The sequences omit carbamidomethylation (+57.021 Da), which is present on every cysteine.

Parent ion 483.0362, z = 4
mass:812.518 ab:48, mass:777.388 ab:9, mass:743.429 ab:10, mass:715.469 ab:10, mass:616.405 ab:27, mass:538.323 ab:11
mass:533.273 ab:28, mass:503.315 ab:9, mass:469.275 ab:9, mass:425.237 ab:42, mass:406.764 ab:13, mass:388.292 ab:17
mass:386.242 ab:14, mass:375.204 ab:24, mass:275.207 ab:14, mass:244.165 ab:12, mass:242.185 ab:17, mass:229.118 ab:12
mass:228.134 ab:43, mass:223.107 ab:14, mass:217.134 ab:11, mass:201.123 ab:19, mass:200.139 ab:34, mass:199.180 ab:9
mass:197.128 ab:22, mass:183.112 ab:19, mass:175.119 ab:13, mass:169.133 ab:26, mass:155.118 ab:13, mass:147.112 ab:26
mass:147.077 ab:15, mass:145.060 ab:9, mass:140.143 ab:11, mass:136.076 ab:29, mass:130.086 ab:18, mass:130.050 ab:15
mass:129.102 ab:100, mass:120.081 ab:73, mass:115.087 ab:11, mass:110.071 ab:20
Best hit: GSIKM(ox)PFINIPVLDIKK
Confidence in the match: firm
Calculated mass: 1928.1169 Da | Mass error: -0.6 ppm | Bonds covered: 11 of 16 | Source protein: Reversion-inducing cysteine-rich protein with Kazal motifs (RECK, O95980) | Precursor neutral mass: 1928.116 Da | Residues whose order the peaks leave open: G1-S2, I3-K4, P6-F7, I8-I10
Peak identities:
* 147.11 = y(1) +K
* 275.21 = y(2) +K
* 388.29 = y(3) +I
* 503.32 = y(4) +D
* 616.41 = y(5) +L
* 715.47 = y(6) +V
* 812.52 = y(7) +P
* 406.76 = y(7)^2
* 145.06 = b(2) +GS
* 386.24 = b(4) +IK
* 533.27 = b(5) +M(ox)
* 777.39 = b(7) +PF
* 129.10 = y(1)-18
* 130.09 = y(1)-17
* 469.28 = b(5)-64
* 375.20 = internal FIN
* 425.24 = internal PVLD
* 538.32 = internal PVLDI
* 120.08 = imm F

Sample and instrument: Organism of origin: Homo sapiens. Recorded for this sample: material: primary fibroblasts; treatment: interleukin 1-beta; extract: cytoplasmic fraction; method: Q Exactive, data-dependent, label-free. Protease: trypsin. MS2 fragmentation method: HCD.